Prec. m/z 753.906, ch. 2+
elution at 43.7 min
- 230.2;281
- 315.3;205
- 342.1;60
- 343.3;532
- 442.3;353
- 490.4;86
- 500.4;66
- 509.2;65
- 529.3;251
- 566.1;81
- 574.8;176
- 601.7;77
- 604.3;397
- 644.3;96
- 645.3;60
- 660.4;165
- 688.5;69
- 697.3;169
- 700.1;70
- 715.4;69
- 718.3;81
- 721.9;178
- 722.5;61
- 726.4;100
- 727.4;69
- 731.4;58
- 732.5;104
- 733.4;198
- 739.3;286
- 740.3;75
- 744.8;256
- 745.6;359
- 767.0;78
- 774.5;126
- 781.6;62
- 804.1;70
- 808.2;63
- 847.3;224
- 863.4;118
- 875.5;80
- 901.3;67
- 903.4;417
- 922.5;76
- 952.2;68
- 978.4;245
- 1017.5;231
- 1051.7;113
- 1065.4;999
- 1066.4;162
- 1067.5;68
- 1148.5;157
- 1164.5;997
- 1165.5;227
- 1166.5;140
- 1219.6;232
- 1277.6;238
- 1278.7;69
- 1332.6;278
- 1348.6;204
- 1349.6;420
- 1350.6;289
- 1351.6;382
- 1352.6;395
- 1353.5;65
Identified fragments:
- 490.4: y4
- 604.3: y5 +N
- 733.4: y6 +E
- 847.3: y7 +N
- 978.4: y8 +M
- 1065.4: y9 +S
- 1164.5: y10 +V
- 343.3: b1 +[TMT6plex]-I
- 442.3: b2 +V
- 529.3: b3 +S
- 660.4: b4 +M
- 774.5: b5 +N
- 903.4: b6 +E
- 1017.5: b7 +N
- 1148.5: b8 +M
- 1219.6: b9 +A
- 1332.6: b10 +L
- 342.1: y3-NH3
- 715.4: y6-H2O
- 315.3: a1
- 744.8: prec-H2O++
- 1066.4: y9 M+1
- 1165.5: y10 M+1
Best match: [TMT6plex]-IVSMNENMALR
Estimated confidence: 99%
Modified residues: a TMT 6/10/11-plex tag on the N-terminus; Chemical formula: C60[13C]4H112N17[15N]O19S2; Theoretical neutral mass: 1505.7897 Da; Intensity explained: 55%; Bond coverage: 10 of 10; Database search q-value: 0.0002; Protein match: Phosphatidate cytidylyltransferase, mitochondrial (Tamm41, Q3TUH1); Location: 140-150; Protein's organism: Mus musculus; Precursor neutral mass: 1505.797 Da; Stretches of unproven order: none

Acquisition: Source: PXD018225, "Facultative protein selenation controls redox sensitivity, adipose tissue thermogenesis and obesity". The sample was obtained from Mus musculus. The digestion used trypsin. Mass spectrometer LTQ Orbitrap Velos, fragmentation CID. Expect fragment mass errors of up to 0.5 m/z.